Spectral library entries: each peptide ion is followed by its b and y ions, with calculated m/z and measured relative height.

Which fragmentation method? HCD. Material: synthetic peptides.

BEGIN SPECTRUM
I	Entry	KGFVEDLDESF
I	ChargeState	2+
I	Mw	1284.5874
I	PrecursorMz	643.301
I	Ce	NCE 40
166.086 (100) "y1"
186.124 (3) "b2"
253.118 (40) "y2"
333.192 (10) "b3"
432.261 (14) "b4"
561.303 (12) "b5"
676.330 (25) "b6"
789.414 (11) "b7"
904.441 (23) "b8"
1033.484 (4) "b9"
END SPECTRUM

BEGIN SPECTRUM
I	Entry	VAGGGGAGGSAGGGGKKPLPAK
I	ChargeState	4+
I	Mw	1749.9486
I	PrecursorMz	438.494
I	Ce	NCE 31
147.113 (19) "y1"
171.113 (25) "b2"
218.150 (8) "y2"
263.173 (2) "y5^2"
315.203 (51) "y3"
342.177 (3) "b5"
360.889 (4) "y12^3"
399.199 (29) "b6"
408.907 (2) "y14^3"
427.914 (2) "y15^3"
448.290 (5) "y9^2"
470.236 (10) "b7"
476.801 (17) "y10^2"
505.311 (100) "y11^2"
525.340 (19) "y5"
527.257 (3) "b8"
540.830 (66) "y12^2"
584.346 (34) "y13^2"
612.857 (32) "y14^2"
641.367 (90) "y15^2"
653.434 (6) "y6"
671.311 (2) "b10"
676.886 (14) "y16^2"
705.397 (11) "y17^2"
733.907 (8) "y18^2"
762.418 (4) "y19^2"
790.929 (3) "y20^2"
838.551 (3) "y8"
895.572 (4) "y9"
952.594 (4) "y10"
1009.615 (10) "y11"
END SPECTRUM

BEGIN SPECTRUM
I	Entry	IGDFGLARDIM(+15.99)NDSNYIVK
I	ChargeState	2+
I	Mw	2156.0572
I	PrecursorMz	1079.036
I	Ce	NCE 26
147.113 (8) "y1"
246.181 (15) "y2"
359.265 (13) "y3"
522.329 (3) "y4"
723.404 (29) "y6"
818.375 (11) "b15^2"
838.430 (2) "y7"
899.907 (73) "b16^2"
936.470 (100) "y16^2"
945.479 (8) "b9"
956.449 (29) "b17^2"
993.983 (7) "y17^2"
1005.983 (25) "b18^2"
1058.563 (7) "b10"
1434.668 (16) "b13"
1911.891 (3) "b17"
END SPECTRUM

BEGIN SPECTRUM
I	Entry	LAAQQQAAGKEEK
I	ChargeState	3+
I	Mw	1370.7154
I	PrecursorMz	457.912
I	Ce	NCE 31
147.113 (27) "y1"
185.128 (37) "b2"
276.155 (14) "y2"
494.757 (12) "y9^2"
558.786 (19) "y10^2"
590.314 (14) "y5"
594.304 (100) "y11^2"
629.823 (93) "y12^2"
661.352 (12) "y6"
732.389 (21) "y7"
860.447 (10) "y8"
END SPECTRUM

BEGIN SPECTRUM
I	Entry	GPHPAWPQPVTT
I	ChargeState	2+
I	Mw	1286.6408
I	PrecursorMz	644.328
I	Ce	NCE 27
120.066 (5) "y1"
221.113 (33) "y2"
292.140 (6) "b3"
320.182 (1) "y3"
372.185 (3) "b7^2"
389.193 (1) "b4"
417.234 (45) "y4"
436.214 (26) "b8^2"
460.230 (6) "b5"
484.741 (28) "b9^2"
534.275 (25) "b10^2"
545.293 (1) "y5"
567.291 (1) "y10^2"
584.799 (22) "b11^2"
642.346 (10) "y6"
646.310 (33) "b6"
743.362 (4) "b7"
828.425 (3) "y7"
871.421 (100) "b8"
899.462 (1) "y8"
996.515 (1) "y9"
1067.542 (38) "b10"
1168.590 (2) "b11"
END SPECTRUM

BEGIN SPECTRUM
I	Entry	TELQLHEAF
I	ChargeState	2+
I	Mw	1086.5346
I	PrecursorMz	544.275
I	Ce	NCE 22
166.086 (100) "y1"
231.098 (88) "b2"
237.123 (6) "y2"
344.182 (15) "b3"
361.695 (2) "b6^2"
366.166 (1) "y3"
426.217 (9) "b7^2"
429.229 (20) "y7^2"
461.735 (33) "b8^2"
472.240 (7) "b4"
493.751 (3) "y8^2"
503.225 (14) "y4"
585.324 (5) "b5"
616.309 (20) "y5"
722.383 (11) "b6"
744.367 (28) "y6"
851.426 (8) "b7"
857.452 (99) "y7"
922.463 (51) "b8"
986.494 (5) "y8"
END SPECTRUM

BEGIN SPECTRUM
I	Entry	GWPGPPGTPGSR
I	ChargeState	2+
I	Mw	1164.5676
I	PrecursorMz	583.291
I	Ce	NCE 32
175.119 (1) "y1"
244.108 (10) "b2"
336.177 (9) "y7^2"
341.161 (1) "b3"
384.704 (100) "y8^2"
398.182 (1) "b4"
413.214 (5) "y9^2"
416.225 (6) "y4"
461.741 (47) "y10^2"
517.273 (1) "y5"
574.294 (7) "y6"
671.347 (34) "y7"
768.400 (12) "y8"
825.421 (23) "y9"
922.474 (17) "y10"
END SPECTRUM

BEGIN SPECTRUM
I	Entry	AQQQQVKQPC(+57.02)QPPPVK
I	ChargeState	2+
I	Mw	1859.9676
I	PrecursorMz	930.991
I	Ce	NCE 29
200.103 (10) "b2"
328.162 (9) "b3"
343.234 (8) "y3"
440.287 (26) "y4"
456.220 (6) "b4"
537.340 (85) "y5"
584.279 (16) "b5"
598.796 (2) "b10^2"
662.825 (3) "b11^2"
683.347 (18) "b6"
703.385 (3) "y12^2"
759.878 (3) "b13^2"
767.414 (5) "y13^2"
811.442 (4) "b7"
825.429 (2) "y7"
831.443 (15) "y14^2"
857.938 (3) "b15^2"
895.473 (3) "y15^2"
922.482 (100) "y8"
939.501 (32) "b8"
1050.540 (22) "y9"
1178.635 (36) "y10"
1196.584 (4) "b10"
1277.703 (14) "y11"
1324.643 (24) "b11"
1405.762 (9) "y12"
1421.695 (3) "b12"
1533.821 (4) "y13"
END SPECTRUM

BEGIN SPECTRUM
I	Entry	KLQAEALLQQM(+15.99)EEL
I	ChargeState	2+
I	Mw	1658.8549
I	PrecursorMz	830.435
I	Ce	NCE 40
132.102 (37) "y1"
242.186 (12) "b2"
261.145 (5) "y2"
370.245 (21) "b3"
434.269 (4) "b8^2"
441.282 (19) "b4"
498.298 (13) "b9^2"
537.222 (4) "y4"
562.327 (3) "b10^2"
570.325 (26) "b5"
641.362 (47) "b6"
754.446 (100) "b7"
867.530 (46) "b8"
995.588 (18) "b9"
1123.647 (4) "b10"
END SPECTRUM

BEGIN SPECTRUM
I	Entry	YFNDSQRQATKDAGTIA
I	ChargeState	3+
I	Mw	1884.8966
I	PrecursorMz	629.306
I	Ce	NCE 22
203.139 (6) "y2"
311.139 (9) "b2"
425.182 (2) "b3"
456.204 (1) "b7^2"
520.233 (2) "b8^2"
540.209 (2) "b4"
566.309 (2) "y11^2"
630.339 (100) "y12^2"
673.855 (4) "y13^2"
727.837 (1) "b12^2"
731.368 (4) "y14^2"
776.415 (1) "y8"
788.390 (32) "y15^2"
791.866 (2) "b14^2"
842.390 (37) "b15^2"
861.924 (7) "y16^2"
898.932 (10) "b16^2"
1110.496 (2) "b9"
1211.544 (1) "b10"
END SPECTRUM